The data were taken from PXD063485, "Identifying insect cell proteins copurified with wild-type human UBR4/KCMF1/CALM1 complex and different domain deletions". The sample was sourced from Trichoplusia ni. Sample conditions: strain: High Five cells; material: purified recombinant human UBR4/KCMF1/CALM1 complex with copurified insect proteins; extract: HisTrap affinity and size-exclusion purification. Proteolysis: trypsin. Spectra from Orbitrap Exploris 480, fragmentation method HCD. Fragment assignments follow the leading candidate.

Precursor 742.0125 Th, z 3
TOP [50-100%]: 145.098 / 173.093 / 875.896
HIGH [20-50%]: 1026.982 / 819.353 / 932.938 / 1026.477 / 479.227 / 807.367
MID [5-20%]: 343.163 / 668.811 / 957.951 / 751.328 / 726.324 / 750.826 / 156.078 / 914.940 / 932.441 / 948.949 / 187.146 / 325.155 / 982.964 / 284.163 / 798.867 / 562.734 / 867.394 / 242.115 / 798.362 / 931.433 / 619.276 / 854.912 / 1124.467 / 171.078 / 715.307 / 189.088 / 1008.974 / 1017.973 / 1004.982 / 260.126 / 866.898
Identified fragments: 156.078 y1, 1124.467 y9, 562.734 y9 2+, 619.276 y10 2+, 668.811 y11 2+, 726.324 y12 2+, 819.353 y14 2+, 875.896 y15 2+, 932.441 y16 2+, 982.964 y17 2+, 1026.477 y18 2+, 173.093 b2, 260.126 b3, 866.898 y15-H2O 2+, 867.394 y15-NH3 2+, 1017.973 y18-NH3 2+, 242.115 b3-H2O, 343.163 b4-H2O, 145.098 a2, 171.078 internal-ST-H2O, 189.088 internal-ST, 1026.982 y18 2+ iso1
Possible sequences:
  TASTIIADDVIFFQNAPPEH + a calcium ion in place of two protons (+37.947 Da) (site open) | 0.90
Precursor neutral mass: 2223.016 Da